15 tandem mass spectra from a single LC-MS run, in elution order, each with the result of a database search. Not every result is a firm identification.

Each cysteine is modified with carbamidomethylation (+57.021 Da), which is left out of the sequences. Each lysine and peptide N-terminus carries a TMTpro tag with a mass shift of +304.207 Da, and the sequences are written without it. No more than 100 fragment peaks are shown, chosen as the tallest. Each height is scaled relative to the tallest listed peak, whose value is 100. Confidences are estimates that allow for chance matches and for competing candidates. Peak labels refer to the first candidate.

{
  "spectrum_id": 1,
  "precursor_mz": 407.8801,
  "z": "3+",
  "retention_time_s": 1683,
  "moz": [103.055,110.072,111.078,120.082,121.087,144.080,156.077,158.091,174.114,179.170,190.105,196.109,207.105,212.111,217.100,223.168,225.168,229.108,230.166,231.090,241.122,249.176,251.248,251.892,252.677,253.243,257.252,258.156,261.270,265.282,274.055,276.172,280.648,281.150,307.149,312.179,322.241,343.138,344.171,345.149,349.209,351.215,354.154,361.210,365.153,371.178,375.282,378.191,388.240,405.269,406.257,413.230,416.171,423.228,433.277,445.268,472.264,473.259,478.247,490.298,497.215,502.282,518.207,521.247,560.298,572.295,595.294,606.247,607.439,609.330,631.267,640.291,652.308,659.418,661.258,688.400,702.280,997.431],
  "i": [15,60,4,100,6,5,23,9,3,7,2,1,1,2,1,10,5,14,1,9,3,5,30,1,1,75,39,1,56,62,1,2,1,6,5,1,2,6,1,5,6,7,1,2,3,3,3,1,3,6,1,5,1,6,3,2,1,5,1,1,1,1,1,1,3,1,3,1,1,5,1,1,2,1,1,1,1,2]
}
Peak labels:
H immonium 110.072
F immonium 120.082
F immonium iso1 121.087
y1 156.077
y4^2 280.648
y2 312.179
y3 413.230
b1 433.277
b2 490.298
y4 560.298
Best hit: QGGDFTRH, probability 0.65

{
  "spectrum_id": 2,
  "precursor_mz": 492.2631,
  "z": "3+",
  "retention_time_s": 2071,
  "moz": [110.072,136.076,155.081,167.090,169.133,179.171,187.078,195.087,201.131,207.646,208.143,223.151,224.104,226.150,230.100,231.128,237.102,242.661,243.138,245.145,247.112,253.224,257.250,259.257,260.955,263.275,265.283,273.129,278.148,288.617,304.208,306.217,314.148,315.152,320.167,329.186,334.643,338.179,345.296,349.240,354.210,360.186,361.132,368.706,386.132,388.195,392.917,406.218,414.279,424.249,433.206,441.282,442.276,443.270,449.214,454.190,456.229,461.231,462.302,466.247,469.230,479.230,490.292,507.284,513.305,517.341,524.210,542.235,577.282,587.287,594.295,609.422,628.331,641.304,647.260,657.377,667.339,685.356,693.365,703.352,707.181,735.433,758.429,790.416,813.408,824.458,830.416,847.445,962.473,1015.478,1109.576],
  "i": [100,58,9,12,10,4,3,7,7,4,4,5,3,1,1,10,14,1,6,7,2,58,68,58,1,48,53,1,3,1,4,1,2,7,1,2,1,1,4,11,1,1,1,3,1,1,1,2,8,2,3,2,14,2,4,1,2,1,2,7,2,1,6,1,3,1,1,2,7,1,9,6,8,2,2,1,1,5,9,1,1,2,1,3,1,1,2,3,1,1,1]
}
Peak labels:
H immonium 110.072
Y immonium 136.076
y2 338.179
a1 414.279
b1 442.276
y3-NH3 449.214
y3 466.247
b2 513.305
y4-NH3 577.282
y4 594.295
b3 628.331
b4-H2O 667.339
b4 685.356
y5 693.365
y6 790.416
y7-NH3 830.416
y7 847.445
y8 962.473
y9-H2O 1015.478
Best hit: HADGPVQQYR, probability 0.90
Bonds covered: 8 of 9
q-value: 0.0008
Peptide ends: one end was not made by the enzyme

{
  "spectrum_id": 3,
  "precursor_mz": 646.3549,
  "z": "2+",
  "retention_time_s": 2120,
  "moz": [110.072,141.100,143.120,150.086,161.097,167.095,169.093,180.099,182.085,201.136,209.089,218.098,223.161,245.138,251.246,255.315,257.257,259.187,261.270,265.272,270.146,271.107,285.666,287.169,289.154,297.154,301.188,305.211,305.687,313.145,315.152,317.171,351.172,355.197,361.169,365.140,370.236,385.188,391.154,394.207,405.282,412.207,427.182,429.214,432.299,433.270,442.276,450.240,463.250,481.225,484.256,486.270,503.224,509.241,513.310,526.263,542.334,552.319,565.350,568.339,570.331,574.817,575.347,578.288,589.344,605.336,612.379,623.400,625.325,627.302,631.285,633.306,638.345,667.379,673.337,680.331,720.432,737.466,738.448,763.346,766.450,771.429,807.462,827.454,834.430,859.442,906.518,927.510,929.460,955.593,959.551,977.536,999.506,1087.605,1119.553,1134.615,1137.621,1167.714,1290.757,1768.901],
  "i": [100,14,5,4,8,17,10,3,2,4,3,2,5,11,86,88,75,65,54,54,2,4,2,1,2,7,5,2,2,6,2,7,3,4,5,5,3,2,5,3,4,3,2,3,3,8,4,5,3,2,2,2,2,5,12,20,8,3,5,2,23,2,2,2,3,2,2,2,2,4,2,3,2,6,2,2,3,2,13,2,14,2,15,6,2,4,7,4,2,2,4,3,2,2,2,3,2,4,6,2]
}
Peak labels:
H immonium 110.072
PAQ internal 297.154
cleaved tag 305.211
PPAQ internal 394.207
a1 405.282
y4 429.214
b1 433.270
y5-NH3 509.241
y5 526.263
a2 542.334
b2-H2O 552.319
b2 570.331
y6 625.325
b3 667.379
b4 766.450
y8 859.442
Best hit: QHPVPPAQN, probability 0.40

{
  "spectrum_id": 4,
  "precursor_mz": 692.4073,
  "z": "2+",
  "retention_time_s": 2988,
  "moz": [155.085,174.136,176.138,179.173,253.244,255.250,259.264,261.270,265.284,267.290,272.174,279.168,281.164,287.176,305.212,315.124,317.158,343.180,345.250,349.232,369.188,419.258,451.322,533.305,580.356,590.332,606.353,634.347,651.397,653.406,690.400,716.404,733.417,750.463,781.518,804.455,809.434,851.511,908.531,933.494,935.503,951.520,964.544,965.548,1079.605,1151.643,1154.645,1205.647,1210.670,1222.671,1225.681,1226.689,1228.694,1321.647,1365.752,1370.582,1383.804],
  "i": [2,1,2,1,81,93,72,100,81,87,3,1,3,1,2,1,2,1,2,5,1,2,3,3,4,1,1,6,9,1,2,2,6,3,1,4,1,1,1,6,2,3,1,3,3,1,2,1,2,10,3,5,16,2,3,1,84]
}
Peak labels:
cleaved tag 305.212
b1 419.258
y1 451.322
b3 533.305
y2 580.356
a4 606.353
b4 634.347
y3 651.397
b5-NH3 716.404
b5 733.417
y4 750.463
b6 804.455
y5 851.511
y6 908.531
b7 933.494
y7 965.548
parent 1383.804
Best hit: NGGTVAEK, probability 0.90
Bonds covered: 7 of 7
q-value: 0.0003
Peptide ends: one end was not made by the enzyme

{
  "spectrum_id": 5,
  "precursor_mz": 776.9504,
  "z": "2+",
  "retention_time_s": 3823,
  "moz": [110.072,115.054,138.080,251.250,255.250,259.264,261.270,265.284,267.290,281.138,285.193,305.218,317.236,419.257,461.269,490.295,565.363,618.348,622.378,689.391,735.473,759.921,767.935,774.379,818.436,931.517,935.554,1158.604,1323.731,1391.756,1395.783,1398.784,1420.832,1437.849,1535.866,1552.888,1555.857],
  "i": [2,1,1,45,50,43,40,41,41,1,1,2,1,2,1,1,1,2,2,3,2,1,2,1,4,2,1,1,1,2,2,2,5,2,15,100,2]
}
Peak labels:
b1 419.257
b2 490.295
y2 565.363
b3 618.348
y3 622.378
b4 689.391
y4 735.473
parent-H2O^2 767.935
b5 818.436
b6 931.517
y6 935.554
b8 1420.832
parent 1552.888
Best hit: NAQAELGKN, probability 0.90
Bonds covered: 8 of 8
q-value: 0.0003
Peptide ends: one end was not made by the enzyme

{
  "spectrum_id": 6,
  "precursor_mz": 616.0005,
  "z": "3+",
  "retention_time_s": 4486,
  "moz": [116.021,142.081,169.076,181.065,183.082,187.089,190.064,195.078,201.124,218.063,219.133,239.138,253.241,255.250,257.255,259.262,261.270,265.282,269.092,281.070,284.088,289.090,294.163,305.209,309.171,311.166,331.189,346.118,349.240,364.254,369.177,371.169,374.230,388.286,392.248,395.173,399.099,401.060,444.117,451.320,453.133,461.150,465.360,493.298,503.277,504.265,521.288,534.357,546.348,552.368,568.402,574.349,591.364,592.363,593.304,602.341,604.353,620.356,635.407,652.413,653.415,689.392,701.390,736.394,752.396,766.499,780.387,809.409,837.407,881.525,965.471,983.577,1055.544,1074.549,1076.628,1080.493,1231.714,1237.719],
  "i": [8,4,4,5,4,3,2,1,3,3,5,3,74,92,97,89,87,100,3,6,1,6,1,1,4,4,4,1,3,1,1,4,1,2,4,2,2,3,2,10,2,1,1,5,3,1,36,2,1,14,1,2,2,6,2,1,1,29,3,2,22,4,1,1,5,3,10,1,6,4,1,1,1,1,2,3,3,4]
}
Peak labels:
a1 364.254
b1 392.248
y1 451.320
a2 493.298
b2-H2O 503.277
b2 521.288
y2-H2O 534.357
y2 552.368
a3 592.363
b3-H2O 602.341
b3 620.356
y3-H2O 635.407
y3 653.415
a4 752.396
y4 766.499
b4 780.387
a5 809.409
b5 837.407
y5 881.525
b6 965.471
b7 1080.493
Best hit: SEVCGQDITTK, probability 0.99
Bonds covered: 10 of 10
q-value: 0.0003
Peptide ends: one end was not made by the enzyme

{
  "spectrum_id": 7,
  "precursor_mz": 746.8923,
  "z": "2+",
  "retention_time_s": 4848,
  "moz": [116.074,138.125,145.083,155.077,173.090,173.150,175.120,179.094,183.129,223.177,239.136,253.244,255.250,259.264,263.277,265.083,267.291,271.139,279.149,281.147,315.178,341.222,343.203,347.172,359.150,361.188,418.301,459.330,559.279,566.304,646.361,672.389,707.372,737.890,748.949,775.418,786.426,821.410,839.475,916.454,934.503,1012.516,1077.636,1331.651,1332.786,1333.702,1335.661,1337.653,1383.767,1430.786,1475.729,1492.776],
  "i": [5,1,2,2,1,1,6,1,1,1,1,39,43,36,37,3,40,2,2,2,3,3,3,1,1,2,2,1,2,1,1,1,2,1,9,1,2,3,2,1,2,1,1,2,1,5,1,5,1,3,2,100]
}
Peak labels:
y1 175.120
y5-H2O^2 271.139
y3 361.188
b1 418.301
y5 559.279
b3 707.372
parent-H2O^2 737.890
y7 786.426
b4 821.410
b5 934.503
parent 1492.776
Best hit: LCENLPTEGR, probability 0.70

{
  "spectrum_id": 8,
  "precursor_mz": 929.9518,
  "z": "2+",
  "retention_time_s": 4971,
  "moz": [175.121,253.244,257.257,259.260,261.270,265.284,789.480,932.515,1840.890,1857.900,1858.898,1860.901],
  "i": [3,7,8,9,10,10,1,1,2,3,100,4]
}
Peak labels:
y1 175.121
b5 789.480
parent 1858.898
Best hit: SGQLVSCSMDDTVR, probability 0.60

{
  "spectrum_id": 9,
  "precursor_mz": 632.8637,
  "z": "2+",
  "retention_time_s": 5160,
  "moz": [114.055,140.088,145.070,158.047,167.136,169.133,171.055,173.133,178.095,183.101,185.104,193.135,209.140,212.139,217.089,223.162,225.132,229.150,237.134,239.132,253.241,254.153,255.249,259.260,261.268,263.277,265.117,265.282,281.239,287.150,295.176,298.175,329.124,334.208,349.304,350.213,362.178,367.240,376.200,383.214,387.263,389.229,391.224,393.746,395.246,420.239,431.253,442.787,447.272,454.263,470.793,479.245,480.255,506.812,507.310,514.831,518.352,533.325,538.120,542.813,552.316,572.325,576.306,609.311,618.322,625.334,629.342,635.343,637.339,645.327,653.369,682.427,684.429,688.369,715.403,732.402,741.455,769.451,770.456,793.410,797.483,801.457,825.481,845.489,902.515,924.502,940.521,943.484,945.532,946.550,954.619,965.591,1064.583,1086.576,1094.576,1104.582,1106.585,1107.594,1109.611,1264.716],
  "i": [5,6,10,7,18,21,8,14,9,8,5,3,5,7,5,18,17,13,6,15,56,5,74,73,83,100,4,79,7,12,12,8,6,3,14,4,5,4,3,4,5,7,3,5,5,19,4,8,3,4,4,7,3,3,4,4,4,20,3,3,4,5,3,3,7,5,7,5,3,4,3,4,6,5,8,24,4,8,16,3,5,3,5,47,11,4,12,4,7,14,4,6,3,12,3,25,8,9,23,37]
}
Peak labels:
y2-H2O 265.117
b4^2 393.746
b1 420.239
y4 479.245
b2 533.325
y5-NH3 618.322
y5 635.343
y6 732.402
b4-NH3 769.451
y7 845.489
b6-NH3 965.591
parent 1264.716
Best hit: DIPRPVTY, probability 0.40

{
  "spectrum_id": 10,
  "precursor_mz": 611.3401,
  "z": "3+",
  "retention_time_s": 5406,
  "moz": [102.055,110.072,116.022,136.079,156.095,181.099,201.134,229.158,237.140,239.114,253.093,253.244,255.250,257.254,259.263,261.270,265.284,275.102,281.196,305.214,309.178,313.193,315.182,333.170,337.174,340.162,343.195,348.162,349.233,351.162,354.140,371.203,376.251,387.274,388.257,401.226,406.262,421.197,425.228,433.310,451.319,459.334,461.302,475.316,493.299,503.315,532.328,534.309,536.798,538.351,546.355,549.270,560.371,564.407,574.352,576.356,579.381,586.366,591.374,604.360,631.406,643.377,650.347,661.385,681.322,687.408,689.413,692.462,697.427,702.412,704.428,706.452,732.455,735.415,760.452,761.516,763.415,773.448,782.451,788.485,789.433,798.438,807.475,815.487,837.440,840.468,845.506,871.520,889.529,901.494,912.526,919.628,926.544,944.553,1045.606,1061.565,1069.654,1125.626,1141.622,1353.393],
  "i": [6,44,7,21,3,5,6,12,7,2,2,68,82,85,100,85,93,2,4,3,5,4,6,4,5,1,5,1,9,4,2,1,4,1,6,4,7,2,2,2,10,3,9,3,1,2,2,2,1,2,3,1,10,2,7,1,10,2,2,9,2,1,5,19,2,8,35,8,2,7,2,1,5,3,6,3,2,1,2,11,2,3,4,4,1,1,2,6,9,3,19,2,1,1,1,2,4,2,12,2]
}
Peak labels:
E immonium 102.055
cleaved tag 305.214
b1 376.251
y3 387.274
b2 475.316
y5 586.366
b3 604.360
b4-H2O 643.377
b4 661.385
y6 687.408
a5 732.455
b5 760.452
y7-NH3 798.438
y7 815.487
y8 912.526
Best hit: AVEGVCPQTQAVLR, probability 0.90
Bonds covered: 10 of 13
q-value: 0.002
Peptide ends: one end was not made by the enzyme

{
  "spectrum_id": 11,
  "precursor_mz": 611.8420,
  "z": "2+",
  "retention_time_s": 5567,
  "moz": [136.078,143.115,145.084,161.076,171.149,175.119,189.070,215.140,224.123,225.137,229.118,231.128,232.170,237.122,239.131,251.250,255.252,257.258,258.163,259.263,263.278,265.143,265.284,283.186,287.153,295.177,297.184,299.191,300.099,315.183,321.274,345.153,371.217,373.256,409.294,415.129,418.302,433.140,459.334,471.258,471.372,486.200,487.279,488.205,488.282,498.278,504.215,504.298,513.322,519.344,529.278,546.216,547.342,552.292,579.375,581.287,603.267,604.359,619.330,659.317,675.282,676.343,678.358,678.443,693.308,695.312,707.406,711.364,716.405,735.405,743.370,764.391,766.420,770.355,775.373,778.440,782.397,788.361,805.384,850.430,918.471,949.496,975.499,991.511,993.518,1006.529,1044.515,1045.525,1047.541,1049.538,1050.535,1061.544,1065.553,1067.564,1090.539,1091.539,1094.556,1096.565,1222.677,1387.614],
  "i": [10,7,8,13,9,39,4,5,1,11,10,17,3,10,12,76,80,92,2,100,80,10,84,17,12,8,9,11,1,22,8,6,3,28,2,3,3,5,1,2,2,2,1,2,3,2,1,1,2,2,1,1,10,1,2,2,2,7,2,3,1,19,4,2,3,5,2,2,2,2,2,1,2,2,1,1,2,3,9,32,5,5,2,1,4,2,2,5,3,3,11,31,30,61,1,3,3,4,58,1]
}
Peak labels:
y1 175.119
y3 373.256
b1 418.302
y4-NH3 471.258
y4 488.282
a2 519.344
b2 547.342
b3 604.359
y5 619.330
y6-NH3 659.317
y6 676.343
a4 707.406
b4 735.405
y7-NH3 788.361
y7 805.384
b5 850.430
b6 949.496
parent 1222.677
Best hit: LEGMDVVR, probability 0.90
Bonds covered: 7 of 7
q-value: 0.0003
Protein: Peptidyl-prolyl cis-trans isomerase (Ppib, G3H533)
Peptide ends: one end was not made by the enzyme

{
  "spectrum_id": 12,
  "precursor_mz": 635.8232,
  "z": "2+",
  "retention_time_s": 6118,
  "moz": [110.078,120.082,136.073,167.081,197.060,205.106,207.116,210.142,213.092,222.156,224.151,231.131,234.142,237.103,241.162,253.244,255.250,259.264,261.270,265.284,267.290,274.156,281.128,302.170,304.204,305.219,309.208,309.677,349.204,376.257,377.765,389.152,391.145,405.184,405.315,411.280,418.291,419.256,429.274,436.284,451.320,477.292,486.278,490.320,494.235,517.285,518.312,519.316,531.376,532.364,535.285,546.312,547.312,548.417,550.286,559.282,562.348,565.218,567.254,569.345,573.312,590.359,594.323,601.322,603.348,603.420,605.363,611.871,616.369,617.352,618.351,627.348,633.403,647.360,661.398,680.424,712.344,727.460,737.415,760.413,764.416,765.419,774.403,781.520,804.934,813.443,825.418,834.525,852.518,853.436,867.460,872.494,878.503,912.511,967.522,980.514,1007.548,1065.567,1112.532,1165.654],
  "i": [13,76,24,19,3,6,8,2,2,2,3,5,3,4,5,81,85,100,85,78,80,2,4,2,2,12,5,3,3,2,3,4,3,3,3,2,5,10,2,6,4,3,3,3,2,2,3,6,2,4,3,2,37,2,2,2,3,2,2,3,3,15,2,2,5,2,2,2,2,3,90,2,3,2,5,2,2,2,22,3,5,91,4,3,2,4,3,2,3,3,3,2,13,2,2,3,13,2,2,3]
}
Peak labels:
F immonium 120.082
b1 419.256
a2 519.316
b2 547.312
a3 590.359
b3-NH3 601.322
b3 618.351
b4 765.419
b5 878.503
b6 1007.548
Best hit: NQAFIEMN, probability 0.90
Bonds covered: 6 of 7
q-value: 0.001
Peptide ends: one end was not made by the enzyme

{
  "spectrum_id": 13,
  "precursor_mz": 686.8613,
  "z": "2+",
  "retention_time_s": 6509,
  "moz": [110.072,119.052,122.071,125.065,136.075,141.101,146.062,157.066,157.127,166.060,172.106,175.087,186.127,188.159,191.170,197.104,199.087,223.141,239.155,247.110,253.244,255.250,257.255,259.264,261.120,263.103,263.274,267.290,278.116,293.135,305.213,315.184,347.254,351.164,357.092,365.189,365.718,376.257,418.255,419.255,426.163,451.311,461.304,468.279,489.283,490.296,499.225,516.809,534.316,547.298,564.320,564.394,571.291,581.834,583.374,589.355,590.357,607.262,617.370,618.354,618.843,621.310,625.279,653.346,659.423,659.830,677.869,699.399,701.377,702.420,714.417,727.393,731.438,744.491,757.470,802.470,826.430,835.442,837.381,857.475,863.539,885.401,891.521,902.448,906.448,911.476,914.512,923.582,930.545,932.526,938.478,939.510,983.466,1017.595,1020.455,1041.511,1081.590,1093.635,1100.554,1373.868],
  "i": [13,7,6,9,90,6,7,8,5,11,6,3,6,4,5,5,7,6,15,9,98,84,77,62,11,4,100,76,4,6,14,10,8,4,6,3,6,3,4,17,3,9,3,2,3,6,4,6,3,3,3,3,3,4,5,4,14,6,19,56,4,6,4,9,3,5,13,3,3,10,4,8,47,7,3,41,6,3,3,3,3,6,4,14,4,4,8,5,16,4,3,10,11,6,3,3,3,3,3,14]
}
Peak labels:
Y immonium 136.075
y2-NH3 263.103
cleaved tag 305.213
b1 419.255
y3-NH3 426.163
b2 490.296
a3 590.357
b3 618.354
parent-H2O^2 677.869
b4-NH3 714.417
b4 731.438
b5 802.470
b6 930.545
Best hit: NAQLAQYNF, probability 0.95
Bonds covered: 6 of 8
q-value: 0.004
Peptide ends: one end was not made by the enzyme

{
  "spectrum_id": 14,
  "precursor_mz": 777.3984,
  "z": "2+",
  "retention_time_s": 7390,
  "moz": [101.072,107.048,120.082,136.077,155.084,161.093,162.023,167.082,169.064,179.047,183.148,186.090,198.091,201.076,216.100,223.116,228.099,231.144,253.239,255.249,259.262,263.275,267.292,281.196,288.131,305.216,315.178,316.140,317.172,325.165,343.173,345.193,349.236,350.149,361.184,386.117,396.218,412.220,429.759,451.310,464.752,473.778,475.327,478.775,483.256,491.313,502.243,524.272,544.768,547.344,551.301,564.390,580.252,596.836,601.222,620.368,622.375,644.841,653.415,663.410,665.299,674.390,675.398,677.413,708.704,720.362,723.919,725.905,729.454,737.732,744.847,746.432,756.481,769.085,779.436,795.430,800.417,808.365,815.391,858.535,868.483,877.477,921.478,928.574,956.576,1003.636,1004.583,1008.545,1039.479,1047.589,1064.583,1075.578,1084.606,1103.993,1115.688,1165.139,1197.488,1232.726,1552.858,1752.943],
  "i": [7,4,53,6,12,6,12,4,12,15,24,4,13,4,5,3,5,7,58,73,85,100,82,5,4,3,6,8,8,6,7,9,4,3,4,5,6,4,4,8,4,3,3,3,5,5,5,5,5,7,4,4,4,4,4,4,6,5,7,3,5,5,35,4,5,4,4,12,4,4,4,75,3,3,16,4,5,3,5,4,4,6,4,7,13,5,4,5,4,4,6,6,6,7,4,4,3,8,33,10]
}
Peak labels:
Q immonium 101.072
F immonium 120.082
y1 179.047
cleaved tag 305.216
b2 547.344
b3 675.398
b4 746.432
y7 808.365
a6 928.574
b6 956.576
Best hit: ELQAPLGQSFC, probability 0.90
Bonds covered: 5 of 10
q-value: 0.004
Peptide ends: one end was not made by the enzyme

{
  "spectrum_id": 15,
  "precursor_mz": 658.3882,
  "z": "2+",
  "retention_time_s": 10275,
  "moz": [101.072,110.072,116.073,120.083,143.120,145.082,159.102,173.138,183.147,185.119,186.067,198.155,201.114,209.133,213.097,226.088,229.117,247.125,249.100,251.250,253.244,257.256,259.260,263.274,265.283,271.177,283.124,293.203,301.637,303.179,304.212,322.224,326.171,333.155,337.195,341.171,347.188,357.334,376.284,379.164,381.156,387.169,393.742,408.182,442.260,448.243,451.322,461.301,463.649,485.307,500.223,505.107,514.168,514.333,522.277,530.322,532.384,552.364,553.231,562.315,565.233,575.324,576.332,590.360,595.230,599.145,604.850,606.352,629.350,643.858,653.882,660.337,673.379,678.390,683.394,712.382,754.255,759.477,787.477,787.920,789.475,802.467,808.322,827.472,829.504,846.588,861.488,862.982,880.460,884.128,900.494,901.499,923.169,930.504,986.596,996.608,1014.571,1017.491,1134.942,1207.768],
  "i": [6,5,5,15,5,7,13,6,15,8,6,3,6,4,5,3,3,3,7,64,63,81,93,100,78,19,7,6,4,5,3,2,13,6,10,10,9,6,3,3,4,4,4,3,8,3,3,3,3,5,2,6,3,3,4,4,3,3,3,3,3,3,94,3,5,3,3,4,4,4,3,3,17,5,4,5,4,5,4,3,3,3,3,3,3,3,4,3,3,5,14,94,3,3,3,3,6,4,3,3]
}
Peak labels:
a1 376.284
b2 461.301
y5 530.322
b3 576.332
b4 673.379
b6 901.499
b7 1014.571
Best hit: VGDPLDLVAL, probability 0.90
Bonds covered: 6 of 9
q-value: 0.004
Peptide ends: one end was not made by the enzyme

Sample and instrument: Species of origin: Cricetulus griseus. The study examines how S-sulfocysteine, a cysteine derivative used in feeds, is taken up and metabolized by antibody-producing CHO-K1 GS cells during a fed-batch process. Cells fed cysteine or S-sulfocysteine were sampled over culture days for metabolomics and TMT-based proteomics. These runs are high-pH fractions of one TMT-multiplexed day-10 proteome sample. Sample details: run type: fraction series; strain: CHO-K1 GS; material: cells; extract: tryptic peptides, high pH reversed-phase fraction; fraction: fraction 2. Cleavage enzyme: trypsin. For these measurements the instrument was timsTOF Pro.